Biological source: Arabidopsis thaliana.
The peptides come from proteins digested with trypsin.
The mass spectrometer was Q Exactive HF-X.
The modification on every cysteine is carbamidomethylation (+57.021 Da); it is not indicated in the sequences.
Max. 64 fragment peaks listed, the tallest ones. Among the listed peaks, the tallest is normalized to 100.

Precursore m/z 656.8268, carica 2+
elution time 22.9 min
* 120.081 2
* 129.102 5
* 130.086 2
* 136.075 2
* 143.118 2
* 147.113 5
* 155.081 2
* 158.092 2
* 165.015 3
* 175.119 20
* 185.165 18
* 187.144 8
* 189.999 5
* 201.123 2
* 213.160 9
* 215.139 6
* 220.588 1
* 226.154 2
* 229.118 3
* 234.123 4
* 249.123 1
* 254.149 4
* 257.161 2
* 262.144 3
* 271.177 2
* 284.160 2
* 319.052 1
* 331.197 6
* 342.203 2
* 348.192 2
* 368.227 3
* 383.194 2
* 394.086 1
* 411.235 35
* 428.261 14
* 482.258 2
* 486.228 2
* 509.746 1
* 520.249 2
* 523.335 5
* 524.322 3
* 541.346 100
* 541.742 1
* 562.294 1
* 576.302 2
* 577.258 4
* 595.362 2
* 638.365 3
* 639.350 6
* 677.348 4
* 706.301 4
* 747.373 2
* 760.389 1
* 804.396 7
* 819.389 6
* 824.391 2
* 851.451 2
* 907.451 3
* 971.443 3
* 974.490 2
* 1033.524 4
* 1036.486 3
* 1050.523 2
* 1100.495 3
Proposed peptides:
  LVEFM[Oxidation]TGKEDK, probability 99%
PTMs: oxidation on M5
Molecular formula: C57H93N13O20S
Mass error: +0.8 ppm
Bond coverage: 7 of 10
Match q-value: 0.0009
Stretches of unproven order: L1-V2, G7-E9
Fragment assignments: {"immonium F": 120.08, "y(1)-H2O": 129.10, "y(1)-NH3": 130.09, "y(1)": 147.11, "a(2)": 185.17, "b(2)": 213.16, "y(2)": 262.14, "b(3)": 342.20, "y(8)++": 486.23, "y(9)-H2O++": 541.74, "y(5)": 576.30, "y(6)": 677.35, "y(7)-CH4SO": 760.39, "y(7)": 824.39, "y(8)-CH4SO": 907.45, "y(8)": 971.44, "y(9)": 1100.50}